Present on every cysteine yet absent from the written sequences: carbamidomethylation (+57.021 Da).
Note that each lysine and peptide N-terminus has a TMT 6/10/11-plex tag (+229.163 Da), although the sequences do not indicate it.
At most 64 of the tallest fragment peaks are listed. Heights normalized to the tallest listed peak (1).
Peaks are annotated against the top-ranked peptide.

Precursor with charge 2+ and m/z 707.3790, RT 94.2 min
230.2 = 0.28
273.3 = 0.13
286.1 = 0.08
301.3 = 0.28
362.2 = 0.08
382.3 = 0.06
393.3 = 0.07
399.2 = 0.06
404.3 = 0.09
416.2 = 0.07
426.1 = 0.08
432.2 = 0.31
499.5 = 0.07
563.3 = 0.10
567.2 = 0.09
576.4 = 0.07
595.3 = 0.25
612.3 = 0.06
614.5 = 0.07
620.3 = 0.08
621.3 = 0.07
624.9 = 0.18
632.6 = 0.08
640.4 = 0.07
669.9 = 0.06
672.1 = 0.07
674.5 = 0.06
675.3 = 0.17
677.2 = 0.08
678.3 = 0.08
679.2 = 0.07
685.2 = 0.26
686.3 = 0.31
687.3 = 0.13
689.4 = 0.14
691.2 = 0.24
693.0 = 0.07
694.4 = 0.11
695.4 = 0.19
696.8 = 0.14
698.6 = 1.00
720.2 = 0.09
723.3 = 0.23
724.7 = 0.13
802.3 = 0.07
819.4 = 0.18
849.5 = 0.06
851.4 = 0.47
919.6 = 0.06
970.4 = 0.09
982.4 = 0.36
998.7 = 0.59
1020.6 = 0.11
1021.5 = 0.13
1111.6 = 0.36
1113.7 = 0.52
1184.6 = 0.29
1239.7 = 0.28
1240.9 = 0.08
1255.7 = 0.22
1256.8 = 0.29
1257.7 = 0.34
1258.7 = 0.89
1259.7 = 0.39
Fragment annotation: y3 (416.2); y4 (563.3); y5 (691.2); y6 (819.4); y7 (982.4); y8 (1113.7); b1 (301.3); b2 (432.2); b3 (595.3); b4 (723.3); b5 (851.4); b6 (998.7); b7 (1111.6); b8 (1239.7); y2-17 (286.1); y3-17 (399.2); y5-17 (674.5); y6-17 (802.3); a1 (273.3); a2 (404.3); a3 (567.2); a4 (695.4); a6 (970.4); precursor-18^2 (698.6); b8 iso1 (1240.9)
Best match: AMYQQFLQR
Probability correct: 99%
Alternatives: none close
PTMs: only the fixed ones | Molecular formula: C61[13C]4H101N16[15N]O16S | Calculated mass: 1412.7437 Da | Mass error: -0.2 ppm | Backbone bonds with an ion: 8 of 8 | Organism: Paratrimastix pyriformis | Measured neutral mass: 1412.743 Da | Order not fixed by the main ion series: none

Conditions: The sample analysed here came from Paratrimastix pyriformis. Protease for the digest: trypsin. Which instrument and fragmentation? Orbitrap Fusion and CID. Low-resolution MS/MS; allow 0.5 m/z on fragment masses.